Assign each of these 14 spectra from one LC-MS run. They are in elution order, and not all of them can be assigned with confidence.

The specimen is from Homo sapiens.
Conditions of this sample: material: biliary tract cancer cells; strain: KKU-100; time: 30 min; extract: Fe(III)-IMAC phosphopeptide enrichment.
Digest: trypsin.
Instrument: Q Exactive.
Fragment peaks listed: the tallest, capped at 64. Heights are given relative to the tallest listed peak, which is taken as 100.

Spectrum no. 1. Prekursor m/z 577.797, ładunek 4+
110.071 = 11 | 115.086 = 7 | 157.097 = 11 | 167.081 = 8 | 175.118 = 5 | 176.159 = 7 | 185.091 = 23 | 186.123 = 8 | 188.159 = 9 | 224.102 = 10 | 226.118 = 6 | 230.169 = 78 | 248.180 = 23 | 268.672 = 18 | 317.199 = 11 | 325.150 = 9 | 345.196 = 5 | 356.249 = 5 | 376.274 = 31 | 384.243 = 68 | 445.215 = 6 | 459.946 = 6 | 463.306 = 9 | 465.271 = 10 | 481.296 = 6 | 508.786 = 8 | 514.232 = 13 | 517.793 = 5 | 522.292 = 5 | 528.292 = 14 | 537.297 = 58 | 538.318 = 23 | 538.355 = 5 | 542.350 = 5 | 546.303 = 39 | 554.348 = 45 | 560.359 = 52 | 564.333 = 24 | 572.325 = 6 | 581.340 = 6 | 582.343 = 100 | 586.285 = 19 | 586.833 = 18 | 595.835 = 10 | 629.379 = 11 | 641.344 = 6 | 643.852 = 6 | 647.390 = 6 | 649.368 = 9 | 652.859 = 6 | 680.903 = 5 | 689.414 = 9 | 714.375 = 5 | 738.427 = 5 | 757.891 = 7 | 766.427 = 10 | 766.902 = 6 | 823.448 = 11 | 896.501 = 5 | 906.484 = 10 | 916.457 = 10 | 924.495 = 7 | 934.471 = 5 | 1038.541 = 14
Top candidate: (+229.16)-PGPTPSGTNVGSSGRS(+79.97)PSK(+229.16)
P(correct): 0.60
Other possibilities: (+229.16)-PGPTPSGTNVGSS(+79.97)GRSPSK(+229.16) (0.30); (+229.16)-PGPTPSGTNVGS(+79.97)SGRSPSK(+229.16) (0.05)
The fragments leave the site open.
What each peak is under the best match: 376.274 y1 | 463.306 y2 | 560.359 y3 | 586.285 y9++ | 384.243 b2 | 481.296 b3 | 582.343 b4 | 766.427 b6 | 823.448 b7 | 924.495 b8 | 1038.541 b9 | 542.350 y3-H2O | 629.379 y4-H3PO4 | 465.271 y7-H3PO4++ | 508.786 y8-H3PO4++ | 537.297 y9-H3PO4++ | 586.833 y10-H3PO4++ | 643.852 y11-H3PO4++ | 564.333 b4-H2O | 906.484 b8-H2O | 356.249 a2 | 554.348 a4 | 738.427 a6 | 896.501 a8 | 157.097 int(VG) | 167.081 int(PS-H2O) | 185.091 int(PS) | 230.169 cleaved tag

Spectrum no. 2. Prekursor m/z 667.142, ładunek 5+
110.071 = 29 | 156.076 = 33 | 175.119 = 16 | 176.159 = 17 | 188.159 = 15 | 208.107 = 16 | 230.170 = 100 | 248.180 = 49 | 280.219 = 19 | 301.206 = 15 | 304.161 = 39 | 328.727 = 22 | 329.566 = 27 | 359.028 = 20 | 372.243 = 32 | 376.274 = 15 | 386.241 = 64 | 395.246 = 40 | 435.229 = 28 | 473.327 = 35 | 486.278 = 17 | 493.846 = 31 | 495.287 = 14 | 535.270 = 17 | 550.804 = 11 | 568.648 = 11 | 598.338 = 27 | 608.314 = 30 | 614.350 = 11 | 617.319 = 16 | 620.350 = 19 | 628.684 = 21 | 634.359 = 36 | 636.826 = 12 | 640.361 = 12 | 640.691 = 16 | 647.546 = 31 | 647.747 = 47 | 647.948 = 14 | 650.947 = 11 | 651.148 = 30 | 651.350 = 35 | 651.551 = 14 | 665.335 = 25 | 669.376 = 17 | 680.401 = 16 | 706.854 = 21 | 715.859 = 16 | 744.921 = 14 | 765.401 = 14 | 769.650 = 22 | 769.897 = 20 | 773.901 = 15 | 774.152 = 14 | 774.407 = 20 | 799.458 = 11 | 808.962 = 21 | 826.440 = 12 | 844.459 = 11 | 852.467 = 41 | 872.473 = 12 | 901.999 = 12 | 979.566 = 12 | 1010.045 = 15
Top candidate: none found

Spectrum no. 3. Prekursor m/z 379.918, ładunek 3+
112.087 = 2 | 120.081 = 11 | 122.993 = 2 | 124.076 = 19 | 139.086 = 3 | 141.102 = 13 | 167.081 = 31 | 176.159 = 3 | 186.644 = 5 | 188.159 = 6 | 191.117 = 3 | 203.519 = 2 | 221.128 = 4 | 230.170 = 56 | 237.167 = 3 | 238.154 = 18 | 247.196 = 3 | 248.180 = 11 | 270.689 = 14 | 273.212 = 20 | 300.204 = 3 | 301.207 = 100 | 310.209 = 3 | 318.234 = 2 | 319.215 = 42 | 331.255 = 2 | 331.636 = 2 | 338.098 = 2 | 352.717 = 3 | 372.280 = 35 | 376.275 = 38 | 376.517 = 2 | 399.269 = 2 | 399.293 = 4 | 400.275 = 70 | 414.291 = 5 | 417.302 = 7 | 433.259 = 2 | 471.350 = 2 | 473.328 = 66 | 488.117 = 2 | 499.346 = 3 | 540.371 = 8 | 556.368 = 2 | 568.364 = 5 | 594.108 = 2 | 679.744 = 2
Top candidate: (+229.16)-APVAPPK(+229.16)
P(correct): 0.35
Other possibilities: something else (0.65)
What each peak is: 376.275 y1 | 473.328 y2 | 237.167 y2++ | 301.207 b1 | 568.364 b4 | 273.212 a1 | 540.371 a4 | 230.170 cleaved tag

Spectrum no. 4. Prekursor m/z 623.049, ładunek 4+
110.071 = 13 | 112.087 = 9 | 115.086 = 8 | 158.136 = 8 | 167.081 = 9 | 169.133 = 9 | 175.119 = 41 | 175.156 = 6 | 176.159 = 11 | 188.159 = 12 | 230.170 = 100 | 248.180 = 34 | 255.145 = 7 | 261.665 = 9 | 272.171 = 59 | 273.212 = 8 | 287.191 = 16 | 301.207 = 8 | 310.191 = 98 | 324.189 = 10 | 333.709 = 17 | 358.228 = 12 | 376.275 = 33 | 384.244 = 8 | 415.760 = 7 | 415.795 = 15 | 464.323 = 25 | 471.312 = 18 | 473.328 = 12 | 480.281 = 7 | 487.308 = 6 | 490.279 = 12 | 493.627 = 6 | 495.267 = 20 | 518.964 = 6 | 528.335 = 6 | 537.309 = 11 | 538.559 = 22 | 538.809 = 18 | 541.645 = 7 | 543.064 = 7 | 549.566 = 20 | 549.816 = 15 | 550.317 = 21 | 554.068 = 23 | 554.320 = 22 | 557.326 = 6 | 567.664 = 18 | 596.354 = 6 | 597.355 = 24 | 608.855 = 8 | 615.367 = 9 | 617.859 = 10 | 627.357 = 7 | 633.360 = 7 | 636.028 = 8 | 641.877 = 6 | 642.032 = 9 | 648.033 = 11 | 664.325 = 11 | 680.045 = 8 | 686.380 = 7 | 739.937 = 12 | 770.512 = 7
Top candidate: unknown

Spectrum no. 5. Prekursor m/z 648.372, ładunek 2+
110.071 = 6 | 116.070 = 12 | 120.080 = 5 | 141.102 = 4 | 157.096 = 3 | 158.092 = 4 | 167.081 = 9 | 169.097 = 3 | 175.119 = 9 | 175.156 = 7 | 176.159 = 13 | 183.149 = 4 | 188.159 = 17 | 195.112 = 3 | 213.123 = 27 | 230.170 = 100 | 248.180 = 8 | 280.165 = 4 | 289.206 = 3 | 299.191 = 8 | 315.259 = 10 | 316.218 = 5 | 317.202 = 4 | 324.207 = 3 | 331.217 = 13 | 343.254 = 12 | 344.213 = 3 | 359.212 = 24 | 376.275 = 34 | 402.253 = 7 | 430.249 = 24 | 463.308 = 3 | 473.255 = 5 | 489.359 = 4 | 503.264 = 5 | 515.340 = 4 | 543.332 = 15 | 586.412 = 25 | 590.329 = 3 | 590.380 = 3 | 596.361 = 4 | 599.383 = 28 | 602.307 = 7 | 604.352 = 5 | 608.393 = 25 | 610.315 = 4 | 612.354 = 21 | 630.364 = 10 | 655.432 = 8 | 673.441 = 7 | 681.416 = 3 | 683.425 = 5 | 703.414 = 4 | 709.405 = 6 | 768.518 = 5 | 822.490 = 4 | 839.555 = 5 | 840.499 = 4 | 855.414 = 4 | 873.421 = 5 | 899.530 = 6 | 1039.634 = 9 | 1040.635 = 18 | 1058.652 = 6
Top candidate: (+229.16)-EAIS(+79.97)PLK(+229.16)
P(correct): 0.60
Other possibilities: (+229.16)-EALS(+79.97)PIK(+229.16) (0.30)
Leucine and isoleucine cannot be told apart here.
What each peak is under the best match: 376.275 y1 | 489.359 y2 | 586.412 y3 | 359.212 b1 | 430.249 b2 | 543.332 b3 | 655.432 y4-H3PO4 | 768.518 y5-H3PO4 | 839.555 y6-H3PO4 | 612.354 b4-H3PO4 | 709.405 b5-H3PO4 | 822.490 b6-H3PO4 | 331.217 a1 | 402.253 a2 | 515.340 a3 | 599.383 prec-H3PO4++ | 230.170 cleaved tag

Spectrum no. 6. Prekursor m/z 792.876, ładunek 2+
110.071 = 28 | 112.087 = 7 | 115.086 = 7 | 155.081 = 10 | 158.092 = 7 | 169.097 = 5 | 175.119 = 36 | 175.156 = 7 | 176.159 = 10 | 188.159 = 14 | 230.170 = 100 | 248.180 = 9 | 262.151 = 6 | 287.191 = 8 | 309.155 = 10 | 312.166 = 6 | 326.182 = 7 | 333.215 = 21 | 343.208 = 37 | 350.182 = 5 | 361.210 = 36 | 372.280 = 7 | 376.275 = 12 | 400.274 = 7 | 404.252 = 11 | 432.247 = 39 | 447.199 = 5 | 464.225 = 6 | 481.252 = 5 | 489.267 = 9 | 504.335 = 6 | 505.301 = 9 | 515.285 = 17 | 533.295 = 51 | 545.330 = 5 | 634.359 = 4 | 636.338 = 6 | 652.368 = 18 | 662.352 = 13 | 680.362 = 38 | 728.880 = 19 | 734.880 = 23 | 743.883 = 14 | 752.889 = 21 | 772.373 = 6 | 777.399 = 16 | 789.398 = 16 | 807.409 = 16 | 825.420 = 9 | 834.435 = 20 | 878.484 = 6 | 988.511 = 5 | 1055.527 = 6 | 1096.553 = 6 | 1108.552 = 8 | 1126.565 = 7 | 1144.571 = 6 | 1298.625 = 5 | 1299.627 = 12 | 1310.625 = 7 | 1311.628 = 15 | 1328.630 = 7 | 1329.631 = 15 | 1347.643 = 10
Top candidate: (+229.16)-MATFPGPGSS(+79.97)PAR
P(correct): 0.90
Other possibilities: (+229.16)-MATFPGPGS(+79.97)SPAR (0.05)
The fragments leave the site open.
Mods: a TMT 6/10/11-plex tag on the N-terminus and phosphorylation on S10 | Bond coverage: 8 of 12
What each peak is under the best match: 175.119 y1 | 343.208 y3 | 361.210 b1 | 432.247 b2 | 533.295 b3 | 680.362 b4 | 834.435 b6 | 988.511 b8 | 158.092 y1-NH3 | 326.182 y3-NH3 | 807.409 y9-H3PO4 | 1055.527 y11-H3PO4 | 1126.565 y12-H3PO4 | 515.285 b3-H2O | 662.352 b4-H2O | 1144.571 b10-H3PO4 | 333.215 a1 | 404.252 a2 | 505.301 a3 | 652.368 a4 | 743.883 prec-H3PO4++ | 155.081 int(PG) | 169.097 int(PA) | 309.155 int(PGPG) | 112.087 imm(R-NH3) | 230.170 cleaved tag

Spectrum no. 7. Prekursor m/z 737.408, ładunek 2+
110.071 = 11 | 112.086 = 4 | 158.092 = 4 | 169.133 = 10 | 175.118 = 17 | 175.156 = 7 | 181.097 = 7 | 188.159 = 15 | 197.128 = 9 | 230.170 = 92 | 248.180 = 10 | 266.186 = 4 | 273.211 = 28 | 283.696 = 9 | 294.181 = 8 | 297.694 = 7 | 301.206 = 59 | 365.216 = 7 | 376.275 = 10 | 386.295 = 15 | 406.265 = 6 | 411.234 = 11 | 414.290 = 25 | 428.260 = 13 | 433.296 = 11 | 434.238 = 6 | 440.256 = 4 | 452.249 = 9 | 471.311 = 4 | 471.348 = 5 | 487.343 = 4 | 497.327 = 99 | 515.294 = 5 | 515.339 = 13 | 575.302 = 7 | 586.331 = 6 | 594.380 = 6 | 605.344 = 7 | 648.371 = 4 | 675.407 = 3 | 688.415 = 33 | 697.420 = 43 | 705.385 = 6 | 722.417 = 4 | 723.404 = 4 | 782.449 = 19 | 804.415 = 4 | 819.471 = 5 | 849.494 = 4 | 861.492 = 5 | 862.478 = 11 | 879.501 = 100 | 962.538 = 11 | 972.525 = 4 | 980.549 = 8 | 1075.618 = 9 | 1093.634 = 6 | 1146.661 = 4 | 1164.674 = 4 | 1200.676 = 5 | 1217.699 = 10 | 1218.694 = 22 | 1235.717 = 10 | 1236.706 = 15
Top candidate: (+229.16)-GGELHRGSLYR
P(correct): 0.30
Other possibilities: something else (0.70)
What each peak is: 175.118 y1 | 586.331 b4 | 723.404 b5 | 879.501 b6 | 440.256 b6++ | 158.092 y1-NH3 | 434.238 y3-NH3 | 705.385 b5-H2O | 861.492 b6-H2O | 862.478 b6-NH3 | 110.071 imm(H) | 112.086 imm(R-NH3) | 230.170 cleaved tag

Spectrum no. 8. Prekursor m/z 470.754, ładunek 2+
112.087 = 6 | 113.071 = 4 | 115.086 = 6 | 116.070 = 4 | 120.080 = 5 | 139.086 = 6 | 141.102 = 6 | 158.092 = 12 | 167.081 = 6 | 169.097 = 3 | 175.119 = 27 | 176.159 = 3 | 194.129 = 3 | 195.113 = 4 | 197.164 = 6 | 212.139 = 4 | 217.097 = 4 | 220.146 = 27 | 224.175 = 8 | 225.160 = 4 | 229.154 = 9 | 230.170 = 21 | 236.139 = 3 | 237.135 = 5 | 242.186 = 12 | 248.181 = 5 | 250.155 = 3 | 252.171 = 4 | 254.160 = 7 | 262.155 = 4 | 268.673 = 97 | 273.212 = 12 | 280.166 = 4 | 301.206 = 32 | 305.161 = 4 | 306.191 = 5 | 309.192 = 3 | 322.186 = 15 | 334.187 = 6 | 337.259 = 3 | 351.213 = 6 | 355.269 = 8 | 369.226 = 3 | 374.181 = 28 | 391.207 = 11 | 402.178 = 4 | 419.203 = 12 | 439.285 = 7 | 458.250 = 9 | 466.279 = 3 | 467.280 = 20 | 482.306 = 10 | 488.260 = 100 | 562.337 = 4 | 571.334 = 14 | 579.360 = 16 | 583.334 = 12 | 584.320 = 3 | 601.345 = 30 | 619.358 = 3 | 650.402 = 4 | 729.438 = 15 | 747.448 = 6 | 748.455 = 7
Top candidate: unknown

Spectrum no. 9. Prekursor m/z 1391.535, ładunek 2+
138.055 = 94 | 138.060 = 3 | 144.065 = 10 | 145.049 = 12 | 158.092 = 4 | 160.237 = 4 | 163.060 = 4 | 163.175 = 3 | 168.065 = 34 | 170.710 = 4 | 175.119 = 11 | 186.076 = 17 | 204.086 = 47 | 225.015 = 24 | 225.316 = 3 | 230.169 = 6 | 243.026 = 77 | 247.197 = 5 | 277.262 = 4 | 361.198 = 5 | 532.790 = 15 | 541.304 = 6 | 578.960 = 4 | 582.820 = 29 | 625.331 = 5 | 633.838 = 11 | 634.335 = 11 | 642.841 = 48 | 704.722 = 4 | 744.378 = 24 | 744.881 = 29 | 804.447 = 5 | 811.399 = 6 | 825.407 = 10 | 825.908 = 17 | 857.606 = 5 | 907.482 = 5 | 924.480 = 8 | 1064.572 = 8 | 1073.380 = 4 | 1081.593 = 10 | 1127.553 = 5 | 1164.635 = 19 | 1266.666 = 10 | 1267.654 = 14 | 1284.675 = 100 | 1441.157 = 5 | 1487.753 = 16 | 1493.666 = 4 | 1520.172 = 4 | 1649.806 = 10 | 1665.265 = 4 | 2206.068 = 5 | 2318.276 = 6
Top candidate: not identified

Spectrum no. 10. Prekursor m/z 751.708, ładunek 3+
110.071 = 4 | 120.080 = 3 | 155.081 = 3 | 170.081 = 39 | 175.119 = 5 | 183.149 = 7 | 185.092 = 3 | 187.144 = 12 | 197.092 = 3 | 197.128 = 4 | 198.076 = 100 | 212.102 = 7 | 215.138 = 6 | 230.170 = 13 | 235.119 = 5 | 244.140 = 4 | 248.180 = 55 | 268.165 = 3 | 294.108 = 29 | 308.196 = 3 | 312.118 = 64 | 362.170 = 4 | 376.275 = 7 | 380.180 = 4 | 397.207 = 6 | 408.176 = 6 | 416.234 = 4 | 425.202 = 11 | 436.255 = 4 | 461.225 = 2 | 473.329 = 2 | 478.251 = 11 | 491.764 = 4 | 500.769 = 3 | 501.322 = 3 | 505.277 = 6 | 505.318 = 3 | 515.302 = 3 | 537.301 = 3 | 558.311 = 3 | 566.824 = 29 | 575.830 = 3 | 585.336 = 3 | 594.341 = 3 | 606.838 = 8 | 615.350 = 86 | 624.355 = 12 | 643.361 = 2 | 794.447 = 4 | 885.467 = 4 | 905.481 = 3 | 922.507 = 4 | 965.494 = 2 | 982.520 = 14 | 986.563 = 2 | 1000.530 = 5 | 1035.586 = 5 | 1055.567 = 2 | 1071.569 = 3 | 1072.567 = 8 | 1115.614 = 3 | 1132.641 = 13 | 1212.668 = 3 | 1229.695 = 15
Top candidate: no peptide assigned

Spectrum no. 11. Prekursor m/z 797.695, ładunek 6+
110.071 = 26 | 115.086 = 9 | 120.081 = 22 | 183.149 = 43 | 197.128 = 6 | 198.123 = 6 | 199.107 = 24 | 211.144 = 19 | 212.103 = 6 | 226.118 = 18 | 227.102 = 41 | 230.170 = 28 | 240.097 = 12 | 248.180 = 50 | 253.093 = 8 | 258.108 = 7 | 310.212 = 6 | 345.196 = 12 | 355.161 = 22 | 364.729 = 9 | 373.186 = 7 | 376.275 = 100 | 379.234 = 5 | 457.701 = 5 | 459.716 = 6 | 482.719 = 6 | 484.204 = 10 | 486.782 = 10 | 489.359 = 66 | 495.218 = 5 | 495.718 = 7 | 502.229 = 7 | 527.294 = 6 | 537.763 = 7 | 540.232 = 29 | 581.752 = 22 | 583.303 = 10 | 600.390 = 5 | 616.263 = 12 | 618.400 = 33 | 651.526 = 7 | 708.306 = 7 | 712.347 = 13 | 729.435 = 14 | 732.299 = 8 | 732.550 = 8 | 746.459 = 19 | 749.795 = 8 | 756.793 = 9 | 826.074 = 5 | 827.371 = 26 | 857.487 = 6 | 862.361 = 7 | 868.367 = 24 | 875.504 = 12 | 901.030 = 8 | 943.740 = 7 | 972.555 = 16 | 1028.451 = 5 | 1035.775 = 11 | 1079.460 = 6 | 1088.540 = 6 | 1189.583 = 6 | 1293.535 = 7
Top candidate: unassigned

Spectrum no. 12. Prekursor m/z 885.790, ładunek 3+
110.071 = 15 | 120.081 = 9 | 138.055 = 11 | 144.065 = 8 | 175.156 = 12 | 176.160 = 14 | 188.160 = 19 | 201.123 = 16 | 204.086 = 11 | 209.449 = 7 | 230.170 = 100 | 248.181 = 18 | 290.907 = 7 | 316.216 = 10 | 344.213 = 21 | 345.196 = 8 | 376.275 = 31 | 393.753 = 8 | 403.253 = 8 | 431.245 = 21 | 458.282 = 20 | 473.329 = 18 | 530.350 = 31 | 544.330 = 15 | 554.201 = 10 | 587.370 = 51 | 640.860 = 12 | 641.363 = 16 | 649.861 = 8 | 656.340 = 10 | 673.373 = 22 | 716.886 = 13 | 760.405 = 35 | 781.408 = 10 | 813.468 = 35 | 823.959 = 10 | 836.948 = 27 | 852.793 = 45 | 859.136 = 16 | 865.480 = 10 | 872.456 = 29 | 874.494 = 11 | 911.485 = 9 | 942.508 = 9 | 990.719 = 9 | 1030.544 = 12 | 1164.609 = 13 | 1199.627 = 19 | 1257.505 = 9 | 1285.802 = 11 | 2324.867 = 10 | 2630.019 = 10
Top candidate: no peptide assigned

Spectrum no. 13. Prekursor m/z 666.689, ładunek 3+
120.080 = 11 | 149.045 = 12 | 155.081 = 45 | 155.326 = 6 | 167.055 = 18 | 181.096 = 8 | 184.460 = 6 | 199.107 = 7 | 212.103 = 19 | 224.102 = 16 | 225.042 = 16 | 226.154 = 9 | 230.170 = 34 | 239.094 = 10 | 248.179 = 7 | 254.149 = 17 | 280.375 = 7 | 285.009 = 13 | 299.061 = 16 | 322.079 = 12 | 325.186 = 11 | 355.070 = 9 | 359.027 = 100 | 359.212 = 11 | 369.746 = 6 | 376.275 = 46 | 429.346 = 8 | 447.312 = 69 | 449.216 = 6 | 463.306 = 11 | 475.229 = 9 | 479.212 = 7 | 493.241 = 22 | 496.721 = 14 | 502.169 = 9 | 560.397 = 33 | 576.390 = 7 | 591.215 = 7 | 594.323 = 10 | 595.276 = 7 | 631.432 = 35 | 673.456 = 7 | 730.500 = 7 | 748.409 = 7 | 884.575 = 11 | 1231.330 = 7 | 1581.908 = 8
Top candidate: unassigned

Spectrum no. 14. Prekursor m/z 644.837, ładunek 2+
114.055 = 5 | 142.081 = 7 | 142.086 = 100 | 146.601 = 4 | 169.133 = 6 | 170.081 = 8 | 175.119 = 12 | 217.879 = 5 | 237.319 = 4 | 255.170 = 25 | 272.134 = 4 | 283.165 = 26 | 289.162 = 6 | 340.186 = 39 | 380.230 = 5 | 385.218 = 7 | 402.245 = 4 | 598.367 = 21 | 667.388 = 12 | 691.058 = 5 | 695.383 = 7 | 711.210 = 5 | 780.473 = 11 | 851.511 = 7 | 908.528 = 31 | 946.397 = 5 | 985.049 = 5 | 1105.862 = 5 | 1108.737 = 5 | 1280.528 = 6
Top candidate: unidentified